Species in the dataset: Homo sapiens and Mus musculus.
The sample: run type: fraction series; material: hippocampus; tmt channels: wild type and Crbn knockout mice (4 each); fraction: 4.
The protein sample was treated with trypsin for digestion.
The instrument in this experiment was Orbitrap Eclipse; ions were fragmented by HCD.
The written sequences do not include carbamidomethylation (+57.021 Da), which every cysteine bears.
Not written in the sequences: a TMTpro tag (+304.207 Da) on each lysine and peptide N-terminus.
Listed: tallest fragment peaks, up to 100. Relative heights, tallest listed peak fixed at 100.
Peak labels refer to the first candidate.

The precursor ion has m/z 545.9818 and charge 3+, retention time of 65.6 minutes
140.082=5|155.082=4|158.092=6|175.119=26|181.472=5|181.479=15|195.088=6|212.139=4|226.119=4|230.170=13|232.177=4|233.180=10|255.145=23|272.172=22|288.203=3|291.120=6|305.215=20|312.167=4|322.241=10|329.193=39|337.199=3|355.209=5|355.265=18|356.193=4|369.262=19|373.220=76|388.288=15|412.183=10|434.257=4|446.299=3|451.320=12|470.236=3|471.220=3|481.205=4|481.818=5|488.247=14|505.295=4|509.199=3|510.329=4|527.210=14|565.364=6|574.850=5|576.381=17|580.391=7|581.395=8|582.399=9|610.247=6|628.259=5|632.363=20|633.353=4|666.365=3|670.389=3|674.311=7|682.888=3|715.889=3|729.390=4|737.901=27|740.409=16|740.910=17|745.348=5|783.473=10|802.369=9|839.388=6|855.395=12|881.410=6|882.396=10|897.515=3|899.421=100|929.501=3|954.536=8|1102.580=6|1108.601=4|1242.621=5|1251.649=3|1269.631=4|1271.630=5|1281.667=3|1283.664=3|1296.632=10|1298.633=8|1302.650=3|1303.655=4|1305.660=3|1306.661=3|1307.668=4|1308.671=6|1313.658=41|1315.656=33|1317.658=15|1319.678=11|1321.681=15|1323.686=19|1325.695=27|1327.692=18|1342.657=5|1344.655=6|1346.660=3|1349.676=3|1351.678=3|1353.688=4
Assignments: {"y1 +R": 175.119, "y2 +P": 272.172, "y3 +T": 373.220, "y4 +D": 488.247, "y6 +GE": 674.311, "y7 +A": 745.348, "y8 +G": 802.369, "y9 +P": 899.421, "b1 2+ +K": 369.262, "b3 2+ +PG": 446.299, "b4 2+ +A": 481.818, "b5 2+ +G": 510.329, "b6 2+ +E": 574.850, "b7 2+ +D": 632.363, "b8 2+ +T": 682.888, "y1-NH3": 158.092, "y2-NH3": 255.145, "y3-H2O": 355.209, "y3-NH3": 356.193, "y4-H2O": 470.236, "y4-NH3": 471.220, "y9-H2O": 881.410, "y9-NH3": 882.396, "int. PGA": 226.119, "int. PGAGE": 412.183, "int. PGAGED": 527.210, "tag ion": 305.215}
Rank 1: KPGAGEDTPR - secure, 99%
Mods: only the fixed ones; Elemental formula: C58[13C]14H120N16[15N]4O22; Calculated mass: 1634.9237 Da; Mass error: -0.1 ppm; Matched intensity: 40%; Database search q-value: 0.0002; Protein's organism: Mus musculus; Neutral mass: 1634.924 Da; Residues whose order the peaks leave open: none